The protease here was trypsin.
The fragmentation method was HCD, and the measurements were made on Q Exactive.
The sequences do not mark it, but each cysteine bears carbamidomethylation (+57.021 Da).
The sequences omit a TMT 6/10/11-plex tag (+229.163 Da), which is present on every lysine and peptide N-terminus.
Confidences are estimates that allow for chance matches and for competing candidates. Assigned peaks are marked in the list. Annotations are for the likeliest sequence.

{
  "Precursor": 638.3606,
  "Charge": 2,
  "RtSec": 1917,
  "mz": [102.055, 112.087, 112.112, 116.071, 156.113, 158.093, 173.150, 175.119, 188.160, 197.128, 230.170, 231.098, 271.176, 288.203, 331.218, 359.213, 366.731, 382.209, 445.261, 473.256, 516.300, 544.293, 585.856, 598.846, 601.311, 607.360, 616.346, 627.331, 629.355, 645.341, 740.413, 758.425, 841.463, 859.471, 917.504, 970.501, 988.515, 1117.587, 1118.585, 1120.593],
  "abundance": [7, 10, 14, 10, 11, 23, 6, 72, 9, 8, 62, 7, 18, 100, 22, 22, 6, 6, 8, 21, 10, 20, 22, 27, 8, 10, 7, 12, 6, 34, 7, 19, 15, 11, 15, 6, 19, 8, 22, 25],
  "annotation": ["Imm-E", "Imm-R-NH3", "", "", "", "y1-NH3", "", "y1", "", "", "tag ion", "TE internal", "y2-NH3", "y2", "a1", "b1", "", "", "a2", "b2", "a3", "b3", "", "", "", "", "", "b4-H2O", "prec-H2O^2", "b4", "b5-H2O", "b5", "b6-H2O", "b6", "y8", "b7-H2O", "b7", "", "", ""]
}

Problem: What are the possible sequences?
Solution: ENATLTELR - confident, 99%

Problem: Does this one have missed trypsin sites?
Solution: None present.

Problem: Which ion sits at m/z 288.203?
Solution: The peak at m/z 288.203 comes from y2, that is, the last 2 residues (LR), charge 1+.

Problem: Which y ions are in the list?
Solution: y1, y2 and y8.

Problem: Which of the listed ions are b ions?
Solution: b1, b2, b3, b4, b5, b6 and b7.